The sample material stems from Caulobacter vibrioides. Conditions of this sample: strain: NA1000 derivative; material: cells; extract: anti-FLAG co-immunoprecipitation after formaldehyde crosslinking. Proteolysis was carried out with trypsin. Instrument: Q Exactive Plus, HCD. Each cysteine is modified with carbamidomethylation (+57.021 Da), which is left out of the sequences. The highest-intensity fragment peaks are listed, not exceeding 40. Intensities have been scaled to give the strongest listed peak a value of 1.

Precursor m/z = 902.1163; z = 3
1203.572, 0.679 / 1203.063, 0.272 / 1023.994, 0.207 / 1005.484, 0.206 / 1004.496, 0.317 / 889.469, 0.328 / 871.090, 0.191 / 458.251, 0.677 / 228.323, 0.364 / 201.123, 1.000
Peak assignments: 458.25 y(3) | 889.47 y(7) | 1004.50 y(8) | 201.12 b(2)
Call: SLVPFDDRDGWIWLDGQFVPWR
Posterior probability: 60%
Observed mass: 2703.327 Da